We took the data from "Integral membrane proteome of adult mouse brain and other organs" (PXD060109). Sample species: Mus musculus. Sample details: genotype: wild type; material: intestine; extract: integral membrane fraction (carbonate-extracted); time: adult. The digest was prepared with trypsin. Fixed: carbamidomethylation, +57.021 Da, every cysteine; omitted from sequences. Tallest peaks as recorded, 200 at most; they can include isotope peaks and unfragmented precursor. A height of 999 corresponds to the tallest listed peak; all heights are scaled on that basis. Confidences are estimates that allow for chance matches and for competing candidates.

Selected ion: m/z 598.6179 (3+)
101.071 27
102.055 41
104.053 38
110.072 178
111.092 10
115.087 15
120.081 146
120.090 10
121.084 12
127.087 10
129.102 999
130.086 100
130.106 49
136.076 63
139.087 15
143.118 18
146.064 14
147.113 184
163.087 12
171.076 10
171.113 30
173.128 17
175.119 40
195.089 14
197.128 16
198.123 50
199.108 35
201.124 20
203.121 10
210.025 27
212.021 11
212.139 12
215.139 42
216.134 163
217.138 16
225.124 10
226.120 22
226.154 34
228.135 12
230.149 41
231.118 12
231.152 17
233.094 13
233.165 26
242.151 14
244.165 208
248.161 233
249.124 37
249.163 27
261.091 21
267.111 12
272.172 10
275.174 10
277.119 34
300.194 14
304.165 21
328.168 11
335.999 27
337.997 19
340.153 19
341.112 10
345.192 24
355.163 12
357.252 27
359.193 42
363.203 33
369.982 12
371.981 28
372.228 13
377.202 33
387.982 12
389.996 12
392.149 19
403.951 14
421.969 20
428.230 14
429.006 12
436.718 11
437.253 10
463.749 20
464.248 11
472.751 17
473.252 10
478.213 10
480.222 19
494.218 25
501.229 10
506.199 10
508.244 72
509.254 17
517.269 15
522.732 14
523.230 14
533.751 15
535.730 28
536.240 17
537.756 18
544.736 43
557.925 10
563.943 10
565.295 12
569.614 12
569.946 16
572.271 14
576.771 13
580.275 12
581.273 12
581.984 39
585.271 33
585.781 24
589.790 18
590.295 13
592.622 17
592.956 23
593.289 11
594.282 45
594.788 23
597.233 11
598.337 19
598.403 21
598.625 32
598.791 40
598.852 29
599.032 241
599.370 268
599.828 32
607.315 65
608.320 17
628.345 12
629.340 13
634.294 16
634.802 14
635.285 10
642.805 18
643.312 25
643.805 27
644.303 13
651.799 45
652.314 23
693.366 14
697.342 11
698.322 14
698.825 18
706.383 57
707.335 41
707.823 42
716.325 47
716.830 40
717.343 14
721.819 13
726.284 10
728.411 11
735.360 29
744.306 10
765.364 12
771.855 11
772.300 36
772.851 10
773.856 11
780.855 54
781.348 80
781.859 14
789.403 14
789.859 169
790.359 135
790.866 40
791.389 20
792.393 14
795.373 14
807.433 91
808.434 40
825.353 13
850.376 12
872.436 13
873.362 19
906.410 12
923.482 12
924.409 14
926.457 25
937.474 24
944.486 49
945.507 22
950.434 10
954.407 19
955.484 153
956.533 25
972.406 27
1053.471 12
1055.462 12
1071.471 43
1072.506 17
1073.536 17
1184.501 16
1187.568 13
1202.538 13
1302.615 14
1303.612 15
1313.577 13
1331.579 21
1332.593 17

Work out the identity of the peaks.
imm. E 102.06; imm. M 104.05; imm. H 110.07; imm. F 120.08; imm. F+i 121.08; y1-H2O 129.10; y1-NH3 130.09; y1-H2O+i 130.11; y1 147.11; internal TV-CO 173.13; b2-H2O 198.12; b2-NH3 199.11; internal TV 201.12; internal VM-CO 203.12; b2 216.13; b2+i 217.14; y2-H2O 230.15; internal VM 231.12; internal ME-CO 233.09; y2 248.16; internal FE-CO 249.12; y2+i 249.16; internal ME 261.09; internal EH 267.11; internal FE 277.12; internal TVV 300.19; b3-H2O 345.19; y3-H2O 359.19; b3 363.20; y3 377.20; internal HTVV 437.25; y8-H2O(2+) 463.75; y8-H2O(2+)+i 464.25; y8(2+) 472.75; y8(2+)+i 473.25; b8(2+) 494.22; y4 508.24; b9-H2O(2+) 535.73; b9(2+) 544.74; b10-H2O(2+) 585.27; y10-NH3(2+) 585.78; precursor-H2O(3+) 592.62; precursor-H2O(3+)+i 592.96; precursor-H2O(3+)+2i 593.29; y10(2+) 594.28; y10(2+)+i 594.79; y5 607.32; y5+i 608.32; b11-NH3(2+) 635.29; y11-H2O(2+) 642.81; y11-H2O(2+)+i 643.31; b11(2+) 643.81; b11(2+)+i 644.30; y11(2+) 651.80; y6 706.38; y12(2+) 716.33; y12(2+)+i 716.83; b13(2+) 773.86; y13-H2O(2+) 780.86; y13-NH3(2+) 781.35; y13(2+) 789.86; y13(2+)+i 790.36; y13(2+)+2i 790.87; y7 807.43; y7+i 808.43; y8 944.49; y9 1073.54; y10 1187.57; y11 1302.62; y11+i 1303.61

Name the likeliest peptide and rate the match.
SKFEDNEHTVVMETK
Estimated confidence: secure

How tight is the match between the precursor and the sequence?
Against the calculated m/z of 598.6173, the error is +1.0 ppm.